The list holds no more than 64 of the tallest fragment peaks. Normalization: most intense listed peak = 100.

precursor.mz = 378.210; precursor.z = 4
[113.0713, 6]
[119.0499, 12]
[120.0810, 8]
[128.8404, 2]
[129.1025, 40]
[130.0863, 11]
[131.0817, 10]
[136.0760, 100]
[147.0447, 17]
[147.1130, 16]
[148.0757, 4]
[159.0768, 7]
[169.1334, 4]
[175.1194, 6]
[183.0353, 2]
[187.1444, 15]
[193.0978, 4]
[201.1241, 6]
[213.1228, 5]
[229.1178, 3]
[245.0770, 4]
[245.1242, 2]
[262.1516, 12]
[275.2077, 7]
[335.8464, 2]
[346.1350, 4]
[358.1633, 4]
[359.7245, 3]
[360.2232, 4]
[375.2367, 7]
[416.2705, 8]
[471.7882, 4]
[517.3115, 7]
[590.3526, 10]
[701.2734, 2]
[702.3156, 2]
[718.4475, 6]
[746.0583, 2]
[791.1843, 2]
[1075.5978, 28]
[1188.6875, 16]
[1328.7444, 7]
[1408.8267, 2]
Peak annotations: y1-H2O = 129.1025; y1-NH3 = 130.0863; GT-CO internal = 131.0817; Y immonium = 136.0760; y1 = 147.1130; GT internal = 159.0768; a2 = 193.0978; TV internal = 201.1241; ID internal = 229.1178; DE internal = 245.0770; y2 = 275.2077; IDE internal = 358.1633; y6++ = 359.7245; y7++ = 416.2705; y8-H2O++ = 471.7882; y5 = 590.3526; y6 = 718.4475; y9 = 1075.5978; y10 = 1188.6875; y12-H2O = 1328.7444
Candidate: YGTIDELKDTVKK (confidence 99%)
Modifications: none
Monoisotopic mass: 1508.8086 Da
Intensity explained: 69%
Bond coverage: 7 of 12
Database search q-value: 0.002
Measured neutral mass: 1508.811 Da

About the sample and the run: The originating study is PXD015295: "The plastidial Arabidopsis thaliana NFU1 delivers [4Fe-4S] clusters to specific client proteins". The sample derives from Arabidopsis thaliana. Sample conditions: material: seedlings; time: 14 days; extract: anti-GFP co-immunoprecipitate. Proteolysis: trypsin. The spectra were recorded on Q Exactive. Note that fragments of known charge are reported as if singly charged.